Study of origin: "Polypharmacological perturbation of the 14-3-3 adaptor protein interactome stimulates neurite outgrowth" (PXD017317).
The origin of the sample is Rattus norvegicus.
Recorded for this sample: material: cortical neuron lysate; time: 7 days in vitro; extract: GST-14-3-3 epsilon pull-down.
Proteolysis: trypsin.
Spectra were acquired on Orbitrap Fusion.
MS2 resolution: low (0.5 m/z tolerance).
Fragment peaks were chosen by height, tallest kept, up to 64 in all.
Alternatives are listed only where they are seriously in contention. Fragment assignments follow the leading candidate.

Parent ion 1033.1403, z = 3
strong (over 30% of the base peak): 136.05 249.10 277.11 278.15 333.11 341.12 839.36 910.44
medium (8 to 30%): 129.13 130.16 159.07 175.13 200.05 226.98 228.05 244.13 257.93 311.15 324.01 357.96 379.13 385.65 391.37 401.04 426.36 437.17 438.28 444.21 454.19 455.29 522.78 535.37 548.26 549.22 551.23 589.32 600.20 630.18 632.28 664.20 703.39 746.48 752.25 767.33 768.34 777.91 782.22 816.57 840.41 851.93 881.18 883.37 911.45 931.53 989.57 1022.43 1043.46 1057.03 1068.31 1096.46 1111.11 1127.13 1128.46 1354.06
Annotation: y3 +GEK = 333.11, y5 +SQ = 548.26, y7 +GF = 752.25, y8 +S = 839.36, y9 +A = 910.44, y10 +W = 1096.46, y18^2 = 881.18, y22^2 = 1127.13, y26^2 = 1354.06, b2 +LY = 277.11, y1-H2O = 129.13, y4-NH3 = 444.21, y15-H2O^2 = 746.48, b5-NH3 = 600.20, a2 = 249.10, a5 = 589.32, imm(Y) = 136.05, imm(W) = 159.07, y8+i = 840.41, y9+i = 911.45
Match: LYNPENIYLSEHGGGAGNNWASGFSQGEK with an M+1 precursor (confidence 0.65); or LYNPENIYLSEHGGGAGN[Deamidated]NWASGFSQGEK (confidence 0.10); or LYNPENIYLSEHGGGAGNN[Deamidated]WASGFSQGEK (confidence 0.10); or none of these (confidence 0.15)